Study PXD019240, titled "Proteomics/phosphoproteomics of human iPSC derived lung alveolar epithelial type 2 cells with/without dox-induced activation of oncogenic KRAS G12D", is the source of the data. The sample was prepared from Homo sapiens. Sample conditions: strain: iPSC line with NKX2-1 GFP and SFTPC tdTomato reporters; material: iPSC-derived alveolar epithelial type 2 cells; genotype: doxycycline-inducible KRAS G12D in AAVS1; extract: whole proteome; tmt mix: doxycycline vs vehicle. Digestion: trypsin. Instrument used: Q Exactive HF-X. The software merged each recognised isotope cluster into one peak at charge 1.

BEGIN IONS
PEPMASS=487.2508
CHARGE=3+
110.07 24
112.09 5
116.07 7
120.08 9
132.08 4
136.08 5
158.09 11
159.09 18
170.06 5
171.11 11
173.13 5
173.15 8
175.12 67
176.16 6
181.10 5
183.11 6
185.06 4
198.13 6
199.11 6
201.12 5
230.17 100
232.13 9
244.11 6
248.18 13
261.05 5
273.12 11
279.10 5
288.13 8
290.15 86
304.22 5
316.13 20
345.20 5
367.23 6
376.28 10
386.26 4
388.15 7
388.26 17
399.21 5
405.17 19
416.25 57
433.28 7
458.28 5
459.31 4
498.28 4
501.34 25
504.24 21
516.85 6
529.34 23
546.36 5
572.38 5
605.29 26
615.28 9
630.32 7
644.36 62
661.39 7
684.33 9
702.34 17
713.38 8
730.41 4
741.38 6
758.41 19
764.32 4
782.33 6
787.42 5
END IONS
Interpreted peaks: y1 175.12, y2 290.15, y3 405.17, y4 504.24, y5 605.29, y6 702.34, b1 416.25, b2 529.34, b3 644.36, b4 758.41, y1-NH3 158.09, y2-NH3 273.12, y3-NH3 388.15, y4-NH3^2 244.11, y6-H2O 684.33, b4-NH3 741.38, a1 388.26, a2 501.34, a4 730.41, PT-CO internal 171.11, TV-CO internal 173.13, PT-H2O internal 181.10, TV-H2O internal 183.11, PT internal 199.11, TV internal 201.12, Imm-R-NH3 112.09, Imm-W 159.09, whole tag 230.17
Potential peptides:
- (tmt)-WIDNPTVDDR 0.99
Monoisotopic mass: 1458.7306 Da
Precursor error: -0.0 ppm
Intensity explained: 72%
Backbone bonds with an ion: 9 of 9
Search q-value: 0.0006
Species: Homo sapiens